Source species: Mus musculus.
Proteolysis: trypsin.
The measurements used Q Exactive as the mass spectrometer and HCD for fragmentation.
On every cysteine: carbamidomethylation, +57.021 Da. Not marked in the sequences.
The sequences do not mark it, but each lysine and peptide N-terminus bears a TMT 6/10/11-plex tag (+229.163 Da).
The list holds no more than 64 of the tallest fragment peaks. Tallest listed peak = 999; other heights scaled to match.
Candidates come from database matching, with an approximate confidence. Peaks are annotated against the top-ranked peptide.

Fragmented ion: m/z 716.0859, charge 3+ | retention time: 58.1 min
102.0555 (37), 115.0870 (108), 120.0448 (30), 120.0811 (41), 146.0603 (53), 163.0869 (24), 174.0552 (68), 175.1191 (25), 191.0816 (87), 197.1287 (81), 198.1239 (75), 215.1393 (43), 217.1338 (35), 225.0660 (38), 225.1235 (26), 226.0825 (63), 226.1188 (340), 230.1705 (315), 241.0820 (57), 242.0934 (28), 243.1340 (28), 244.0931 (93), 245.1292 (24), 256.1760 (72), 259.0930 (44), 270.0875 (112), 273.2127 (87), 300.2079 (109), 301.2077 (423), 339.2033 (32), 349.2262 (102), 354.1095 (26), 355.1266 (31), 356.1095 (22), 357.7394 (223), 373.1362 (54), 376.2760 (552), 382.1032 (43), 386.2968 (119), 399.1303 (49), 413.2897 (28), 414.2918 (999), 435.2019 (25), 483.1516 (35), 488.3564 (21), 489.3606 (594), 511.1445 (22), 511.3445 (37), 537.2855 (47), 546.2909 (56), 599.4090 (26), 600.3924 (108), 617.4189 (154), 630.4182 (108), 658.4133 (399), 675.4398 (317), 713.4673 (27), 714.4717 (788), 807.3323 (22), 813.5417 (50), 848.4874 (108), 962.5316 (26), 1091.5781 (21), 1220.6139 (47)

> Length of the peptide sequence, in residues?
Residues: 14.

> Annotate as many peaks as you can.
{"y1 +K": 376.2760, "y2 +I": 489.3606, "y3 +Q": 617.4189, "y4 +P": 714.4717, "y4(2+)": 357.7394, "y5 +V": 813.5417, "b1 +A": 301.2077, "b2 +L": 414.2918, "b3 +P": 511.3445, "b4 +F": 658.4133, "b5 +W[Trp->Kynurenin]": 848.4874, "b6 +N": 962.5316, "b7 +E": 1091.5781, "b8 +E": 1220.6139, "y3-H2O": 599.4090, "y3-NH3": 600.3924, "y4-NH3(2+)": 349.2262, "a1": 273.2127, "a2": 386.2968, "a4": 630.4182, "internal VP": 197.1287, "internal PQ-CO": 198.1239, "internal EI-CO": 215.1393, "internal PF-CO": 217.1338, "internal EI-H2O": 225.1235, "internal NE-H2O": 226.0825, "internal PQ": 226.1188, "internal EE-H2O": 241.0820, "internal EI": 243.1340, "internal NE": 244.0931, "internal PF": 245.1292, "internal EE": 259.0930, "internal PQI": 339.2033, "internal NEE-H2O": 355.1266, "internal NEE": 373.1362, "internal PFW[Trp->Kynurenin]": 435.2019, "internal PFW[Trp->Kynurenin]NEE": 807.3323, "Imm-E": 102.0555, "Imm-F": 120.0811, "whole tag": 230.1705}

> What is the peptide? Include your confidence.
ALPFW[Trp->Kynurenin]NEEIVPQIK
Match probability: 90%

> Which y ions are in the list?
y1, y2, y3, y4 and y5.